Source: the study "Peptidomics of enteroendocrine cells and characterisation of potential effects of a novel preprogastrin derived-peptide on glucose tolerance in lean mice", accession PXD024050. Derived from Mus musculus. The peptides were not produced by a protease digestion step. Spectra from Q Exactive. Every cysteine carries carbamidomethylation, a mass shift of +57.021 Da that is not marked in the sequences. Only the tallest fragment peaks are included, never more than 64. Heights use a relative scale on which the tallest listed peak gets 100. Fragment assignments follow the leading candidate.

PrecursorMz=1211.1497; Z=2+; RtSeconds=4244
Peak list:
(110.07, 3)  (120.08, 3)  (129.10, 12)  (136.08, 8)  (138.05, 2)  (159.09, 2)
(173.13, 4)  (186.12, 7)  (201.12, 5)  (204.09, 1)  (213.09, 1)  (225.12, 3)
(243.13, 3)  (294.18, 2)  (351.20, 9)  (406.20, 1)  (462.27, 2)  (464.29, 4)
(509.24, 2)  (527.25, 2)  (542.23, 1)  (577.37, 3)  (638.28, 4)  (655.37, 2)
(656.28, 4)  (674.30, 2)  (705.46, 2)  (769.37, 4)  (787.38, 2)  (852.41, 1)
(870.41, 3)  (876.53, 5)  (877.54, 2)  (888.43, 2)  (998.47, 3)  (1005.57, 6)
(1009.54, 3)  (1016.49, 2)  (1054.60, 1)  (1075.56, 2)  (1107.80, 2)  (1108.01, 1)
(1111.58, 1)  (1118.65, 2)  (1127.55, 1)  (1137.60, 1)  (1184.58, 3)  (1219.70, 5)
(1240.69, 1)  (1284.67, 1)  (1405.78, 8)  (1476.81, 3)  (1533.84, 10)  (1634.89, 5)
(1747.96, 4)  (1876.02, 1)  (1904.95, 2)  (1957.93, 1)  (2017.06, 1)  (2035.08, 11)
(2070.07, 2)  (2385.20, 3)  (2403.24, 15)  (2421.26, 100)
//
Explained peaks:
  294.18 y2 +KF
  351.20 y3 +G
  464.29 y4 +I
  577.37 y5 +L
  705.46 y6 +K
  876.53 y8 +GN
  1005.57 y9 +E
  1118.65 y10 +I
  1219.70 y11 +T
  1405.78 y12 +W
  1476.81 y13 +A
  1533.84 y14 +G
  1634.89 y15 +T
  1747.96 y16 +L
  2035.08 y19 +GTE
  1075.56 y20++ +D
  201.12 b2 +SL
  674.30 b7
  787.38 b8 +L
  888.43 b9 +T
  1016.49 b11 +GA
  2017.06 y19-H2O
  1009.54 y19-NH3++
  527.25 b6-H2O
  656.28 b7-H2O
  769.37 b8-H2O
  870.41 b9-H2O
  998.47 b11-H2O
  173.13 a2
  2421.26 p
  120.08 F immonium
  159.09 W immonium
Possible peptides: {"SLADGTELTGAWTIEGNKLIGKF": "90%"}
Elemental formula: C109H173N27O35 | Calculated mass: 2420.2587 Da | Precursor mass error: +10.8 ppm | Bond coverage: 17 of 22 | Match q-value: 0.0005 | Organism: Mus musculus | Observed mass: 2420.285 Da | Residues whose order the peaks leave open: S1-L2, G5-E7, G16-N17, K22-F23